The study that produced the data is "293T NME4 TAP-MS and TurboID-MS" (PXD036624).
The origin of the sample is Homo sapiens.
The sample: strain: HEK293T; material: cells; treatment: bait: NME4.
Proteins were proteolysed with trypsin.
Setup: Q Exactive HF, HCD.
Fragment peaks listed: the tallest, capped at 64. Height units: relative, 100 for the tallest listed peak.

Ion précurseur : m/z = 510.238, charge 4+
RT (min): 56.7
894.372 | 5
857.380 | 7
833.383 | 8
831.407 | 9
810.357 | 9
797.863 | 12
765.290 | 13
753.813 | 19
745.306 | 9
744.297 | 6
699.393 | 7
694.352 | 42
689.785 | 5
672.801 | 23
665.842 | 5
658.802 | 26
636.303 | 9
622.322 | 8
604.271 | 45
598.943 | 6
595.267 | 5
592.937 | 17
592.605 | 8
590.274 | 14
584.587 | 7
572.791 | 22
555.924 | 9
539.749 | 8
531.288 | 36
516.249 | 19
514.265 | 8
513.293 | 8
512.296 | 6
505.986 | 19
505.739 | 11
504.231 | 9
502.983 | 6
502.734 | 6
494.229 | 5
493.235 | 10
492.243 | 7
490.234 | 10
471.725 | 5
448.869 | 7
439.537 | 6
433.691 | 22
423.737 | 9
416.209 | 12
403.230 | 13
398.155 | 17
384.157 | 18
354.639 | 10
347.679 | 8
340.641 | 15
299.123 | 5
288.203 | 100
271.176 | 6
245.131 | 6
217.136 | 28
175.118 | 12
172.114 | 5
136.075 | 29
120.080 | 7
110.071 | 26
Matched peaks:
| m/z | ion |
|---|---|
| 175.12 | y1 |
| 288.20 | y2 |
| 403.23 | y3 |
| 531.29 | y4 |
| 694.35 | y5 |
| 347.68 | y5^2 |
| 831.41 | y6 |
| 416.21 | y6^2 |
| 516.25 | y8^2 |
| 572.79 | y9^2 |
| 622.32 | y10^2 |
| 665.84 | y11^2 |
| 797.86 | y13^2 |
| 833.38 | y14^2 |
| 555.92 | y14^3 |
| 636.30 | y16^3 |
| 245.13 | b2 |
| 894.37 | b8 |
| 672.80 | b12^2 |
| 271.18 | y2-NH3 |
| 514.27 | y4-NH3 |
| 471.73 | y7-H2O^2 |
| 217.14 | a2 |
| 505.74 | p-H2O^4 |
| 505.99 | p-NH3^4 |
| 110.07 | immonium H |
| 136.08 | immonium Y |
Call: MLQAPESVLAEHYQDLR with a calcium ion in place of two protons (+37.947 Da) (unlocalised)
Est. probability: 0.90